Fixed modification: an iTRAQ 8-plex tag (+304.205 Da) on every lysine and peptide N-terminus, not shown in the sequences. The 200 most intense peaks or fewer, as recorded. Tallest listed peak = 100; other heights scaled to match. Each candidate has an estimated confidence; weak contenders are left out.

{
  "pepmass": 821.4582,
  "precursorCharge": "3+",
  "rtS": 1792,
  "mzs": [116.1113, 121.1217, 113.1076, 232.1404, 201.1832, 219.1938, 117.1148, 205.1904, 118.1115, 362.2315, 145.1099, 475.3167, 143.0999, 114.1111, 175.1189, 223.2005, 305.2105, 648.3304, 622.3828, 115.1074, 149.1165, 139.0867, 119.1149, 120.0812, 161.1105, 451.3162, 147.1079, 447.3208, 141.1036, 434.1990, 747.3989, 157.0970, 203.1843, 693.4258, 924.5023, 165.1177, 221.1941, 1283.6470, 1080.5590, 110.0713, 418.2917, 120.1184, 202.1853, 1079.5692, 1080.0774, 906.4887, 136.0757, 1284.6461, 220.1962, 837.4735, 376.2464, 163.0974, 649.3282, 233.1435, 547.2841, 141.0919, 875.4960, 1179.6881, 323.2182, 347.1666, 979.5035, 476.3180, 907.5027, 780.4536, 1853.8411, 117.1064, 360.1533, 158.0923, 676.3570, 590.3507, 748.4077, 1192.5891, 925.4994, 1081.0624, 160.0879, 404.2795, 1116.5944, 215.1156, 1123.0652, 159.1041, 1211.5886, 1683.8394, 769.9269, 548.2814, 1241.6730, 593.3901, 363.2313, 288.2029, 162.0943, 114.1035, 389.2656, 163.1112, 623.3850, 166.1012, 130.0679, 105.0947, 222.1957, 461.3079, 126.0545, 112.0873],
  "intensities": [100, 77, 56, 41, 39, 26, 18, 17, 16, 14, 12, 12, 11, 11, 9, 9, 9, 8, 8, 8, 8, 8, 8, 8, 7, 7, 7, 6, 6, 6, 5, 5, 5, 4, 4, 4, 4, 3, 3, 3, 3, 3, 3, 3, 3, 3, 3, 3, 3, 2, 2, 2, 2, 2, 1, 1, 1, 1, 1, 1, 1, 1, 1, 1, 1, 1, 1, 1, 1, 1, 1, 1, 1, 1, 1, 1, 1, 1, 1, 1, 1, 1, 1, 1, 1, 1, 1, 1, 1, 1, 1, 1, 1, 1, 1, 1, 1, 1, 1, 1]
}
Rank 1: GIFASGSPFDKVTLSDGR (0.99)
Modifications: only the fixed ones
Monoisotopic mass: 2461.3426 Da
Matched intensity: 66%
Bond coverage: 15 of 17
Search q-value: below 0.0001
Species: Acanthochromis polyacanthus
Assignments:
112.0873: R-NH3 immonium
113.1076: tag reporter
114.1035: tag reporter
114.1111: tag reporter
115.1074: tag reporter
116.1113: tag reporter
117.1064: tag reporter
117.1148: tag reporter
118.1115: tag reporter
119.1149: tag reporter
120.1184: tag reporter
121.1217: tag reporter
158.0923: y1-NH3+
175.1189: y1+
215.1156: y2-NH3+
232.1404: y2+
233.1435: y2+ isotope
305.2105: tag ion
347.1666: y3+
360.1533: int PFD
362.2315: b1+
363.2313: b1+ isotope
434.1990: y4+
447.3208: a2+
475.3167: b2+
476.3180: b2+ isotope
547.2841: y5+
590.3507: y8++
622.3828: b3+
623.3850: b3+ isotope
648.3304: y6+
649.3282: y6+ isotope
693.4258: b4+
747.3989: y7+
748.4077: y7+ isotope
769.9269: y11++
780.4536: b5+
837.4735: b6+
906.4887: b7-H2O+
924.5023: b7+
925.4994: b7+ isotope
1179.6881: y8+
1283.6470: b10+
1284.6461: b10+ isotope

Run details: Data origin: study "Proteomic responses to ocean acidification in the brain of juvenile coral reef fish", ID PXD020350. Taxonomy: Acanthochromis polyacanthus. Experimental condition: material: whole brain; time: juvenile, 5 weeks old; extract: protein, tryptic peptides, SCX fractionated; mixed channels: control and elevated CO2 (short-term, long-term, inter-generational) for sensitive and tolerant parental phenotypes. Proteins were subjected to digestion with trypsin. The mass spectrometer used for acquisition was Q Exactive HF.